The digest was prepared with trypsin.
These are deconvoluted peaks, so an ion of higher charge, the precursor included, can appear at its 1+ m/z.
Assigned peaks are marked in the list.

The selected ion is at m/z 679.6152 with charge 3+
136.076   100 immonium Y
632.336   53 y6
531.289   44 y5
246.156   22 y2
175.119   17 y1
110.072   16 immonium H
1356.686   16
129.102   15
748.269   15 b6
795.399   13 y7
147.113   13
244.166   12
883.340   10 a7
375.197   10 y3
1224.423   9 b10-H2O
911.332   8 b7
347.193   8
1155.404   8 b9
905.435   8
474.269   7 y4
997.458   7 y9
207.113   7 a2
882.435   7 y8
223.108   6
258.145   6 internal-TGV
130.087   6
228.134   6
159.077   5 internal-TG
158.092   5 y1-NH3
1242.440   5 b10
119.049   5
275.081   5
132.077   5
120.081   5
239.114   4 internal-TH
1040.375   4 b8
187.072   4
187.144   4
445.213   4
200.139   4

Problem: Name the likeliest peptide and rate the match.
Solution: YATHC[Carbamidomethyl]DYEDSYTGVEAR 0.99

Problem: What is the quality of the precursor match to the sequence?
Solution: We calculate m/z 679.6145, so the error is +1.0 ppm.

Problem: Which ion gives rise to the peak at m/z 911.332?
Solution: The ion b7 accounts for m/z 911.332: the first 7 residues (YATHCDY), charge 1+.

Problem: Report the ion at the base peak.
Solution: The peak at m/z 136.076 belongs to immonium Y, i.e. the immonium ion of tyrosine.

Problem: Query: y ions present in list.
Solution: y1, y2, y3, y4, y5, y6, y7, y8 and y9.